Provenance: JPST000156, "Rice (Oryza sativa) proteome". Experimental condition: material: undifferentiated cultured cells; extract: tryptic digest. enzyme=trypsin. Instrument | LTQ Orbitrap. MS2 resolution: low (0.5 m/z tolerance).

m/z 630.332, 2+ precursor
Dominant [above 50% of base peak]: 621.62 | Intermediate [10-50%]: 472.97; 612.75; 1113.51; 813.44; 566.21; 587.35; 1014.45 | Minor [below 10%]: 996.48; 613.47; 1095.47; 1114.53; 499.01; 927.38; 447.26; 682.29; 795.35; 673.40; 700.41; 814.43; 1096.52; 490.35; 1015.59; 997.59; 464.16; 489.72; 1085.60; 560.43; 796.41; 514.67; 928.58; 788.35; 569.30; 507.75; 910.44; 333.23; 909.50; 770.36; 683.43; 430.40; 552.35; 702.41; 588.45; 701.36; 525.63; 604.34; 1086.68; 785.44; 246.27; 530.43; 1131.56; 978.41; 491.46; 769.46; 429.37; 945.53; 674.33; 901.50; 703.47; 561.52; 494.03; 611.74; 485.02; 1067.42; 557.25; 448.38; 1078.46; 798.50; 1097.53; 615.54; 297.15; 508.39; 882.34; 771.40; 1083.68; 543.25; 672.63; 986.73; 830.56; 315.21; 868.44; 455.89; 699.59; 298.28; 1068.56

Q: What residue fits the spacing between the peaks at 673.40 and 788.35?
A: Taking the difference yields 114.95, in agreement with aspartate (D), residue mass 115.03.

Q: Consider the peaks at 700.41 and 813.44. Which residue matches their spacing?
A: Observed difference: 113.03. Matching residue: leucine or isoleucine (L/I). Residue mass: 113.08.

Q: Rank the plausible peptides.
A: EADRDIINSVK
Reliability: secure

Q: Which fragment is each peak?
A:
* 333.23 = y3
* 447.26 = y4
* 448.38 = y4 isotope
* 472.97 = y8^2
* 560.43 = y5
* 561.52 = y5 isotope
* 566.21 = y10^2
* 569.30 = b5-H2O
* 587.35 = b5
* 588.45 = b5 isotope
* 621.62 = prec-H2O^2
* 673.40 = y6
* 674.33 = y6 isotope
* 682.29 = b6-H2O
* 700.41 = b6
* 701.36 = b6 isotope
* 770.36 = y7-H2O
* 788.35 = y7
* 795.35 = b7-H2O
* 813.44 = b7
* 814.43 = b7 isotope
* 909.50 = b8-H2O
* 910.44 = b8-NH3
* 927.38 = b8
* 928.58 = b8 isotope
* 996.48 = b9-H2O
* 1014.45 = b9
* 1015.59 = b9 isotope
* 1085.60 = a10
* 1095.47 = b10-H2O
* 1113.51 = b10
* 1114.53 = b10 isotope

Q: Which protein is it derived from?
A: isoleucine--tRNA ligase (OsJ_22145, B9FQ68), residues 396 to 406 (not unique: other genes encoding it, 1).

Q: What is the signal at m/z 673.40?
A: That's y6 at m/z 673.40, in other words the last 6 residues (IINSVK), charge 1+.

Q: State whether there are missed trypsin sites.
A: The enzyme failed to cut after R4, giving a count of 1.